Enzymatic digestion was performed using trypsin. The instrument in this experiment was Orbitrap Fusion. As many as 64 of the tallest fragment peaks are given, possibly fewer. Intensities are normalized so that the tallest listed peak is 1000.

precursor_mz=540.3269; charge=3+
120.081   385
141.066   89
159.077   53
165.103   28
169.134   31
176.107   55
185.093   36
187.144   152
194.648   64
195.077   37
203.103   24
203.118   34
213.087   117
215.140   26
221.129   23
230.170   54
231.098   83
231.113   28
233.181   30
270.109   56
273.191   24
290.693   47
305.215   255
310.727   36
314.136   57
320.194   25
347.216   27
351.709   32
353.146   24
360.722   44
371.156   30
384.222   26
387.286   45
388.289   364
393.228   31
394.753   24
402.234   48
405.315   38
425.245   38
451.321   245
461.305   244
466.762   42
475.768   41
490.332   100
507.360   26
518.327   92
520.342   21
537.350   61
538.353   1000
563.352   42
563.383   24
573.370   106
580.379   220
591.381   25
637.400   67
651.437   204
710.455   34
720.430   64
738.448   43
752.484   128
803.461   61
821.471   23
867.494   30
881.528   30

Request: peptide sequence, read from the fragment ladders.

Converting the precursor at m/z 540.3269 (3+) to neutral mass gives 1617.959 Da.

y ions, from the C-terminus, starting at water plus a proton (19.018):
y1 451.321: +432.303 = K(+304.21)
y2 538.353: +87.032 = S
y3 651.437: +113.084 = L/I
y4 752.484: +101.047 = T
y5 881.528: +129.044 = E
From: last y ion; to: whole peptide (MH+); difference: 737.44 = a stretch that the mass alone does not identify

b series (read from the N-terminus; start 1.007, a proton):
b2 580.379: +579.372 = possibly F + K(+304.21) (order not shown)
b3 637.400: +57.021 = G
b4 738.448: +101.048 = T
b5 867.494: +129.046 = E

Together the steps give <579.372>GTETLSK(+304.21), with each open stretch written as its mass. L is written for L/I.

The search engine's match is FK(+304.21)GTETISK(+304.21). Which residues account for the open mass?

FK(+304.21) weighs 579.371, for the gap of 579.372.
The peptide's calculated mass is 1617.959 Da.

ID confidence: confident
Annotation:
120.081: imm F
141.066: GT-H2O internal
159.077: GT internal
187.144: TI-CO internal
203.103: TE-CO internal
213.087: TE-H2O internal
215.140: TI internal
231.098: TE internal
290.693: b2(2+)
305.215: whole tag
360.722: b4-H2O(2+)
425.245: b5-H2O(2+)
451.321: y1
475.768: b6-H2O(2+)
490.332: K(+304.21)G internal
520.342: y2-H2O
538.353: y2
563.352: b2-NH3
573.370: K(+304.21)GT-H2O internal
580.379: b2
591.381: K(+304.21)GT internal
637.400: b3
651.437: y3
710.455: a4
738.448: b4
752.484: y4
867.494: b5
881.528: y5